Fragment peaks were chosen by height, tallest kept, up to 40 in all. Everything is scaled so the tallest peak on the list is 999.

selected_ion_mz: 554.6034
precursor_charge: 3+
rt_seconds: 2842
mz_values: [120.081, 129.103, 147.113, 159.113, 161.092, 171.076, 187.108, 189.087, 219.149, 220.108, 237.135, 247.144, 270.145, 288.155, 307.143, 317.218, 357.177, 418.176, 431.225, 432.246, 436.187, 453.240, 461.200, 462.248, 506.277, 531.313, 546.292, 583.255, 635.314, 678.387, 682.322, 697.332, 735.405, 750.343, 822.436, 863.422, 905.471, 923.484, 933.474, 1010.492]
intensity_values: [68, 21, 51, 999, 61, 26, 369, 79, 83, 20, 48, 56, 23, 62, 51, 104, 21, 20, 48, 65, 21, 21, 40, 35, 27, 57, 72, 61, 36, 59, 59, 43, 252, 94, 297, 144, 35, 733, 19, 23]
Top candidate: VHPAYEPSVVFEC[+57.0215]K
Certainty: probable
PTMs: carbamidomethylation on C13
Precursor mass error: -2.1 ppm
Backbone bonds with an ion: 7 of 13
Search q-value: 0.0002
From protein: DNA, SC102 (AO090102000152, Q2UB14)
Precursor neutral mass: 1660.788 Da
Fragment annotation:
immonium F: 120.081
y_1-H2O: 129.103
y_1: 147.113
b_2: 237.135
y_2: 307.143
y_3-H2O: 418.176
y_3: 436.187
y_4: 583.255
y_5: 682.322
b_6: 697.332
Looks chimeric with: SVTSGFVDGIK [z=2] - b_2 187.108, b_3 288.155, y_3 317.218, y_4 432.246, y_5 531.313, y_6 678.387, y_7 735.405, y_8 822.436, y_9 923.484

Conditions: Organisms in this study: Lathyrus oleraceus and Aspergillus oryzae RIB40. Experimental condition: material: aqueous extract of colonized pea; time: 7 days; medium: whole yellow pea (solid-state fermentation). Peptides were generated by digestion with trypsin. Spectra from Orbitrap Exploris 480.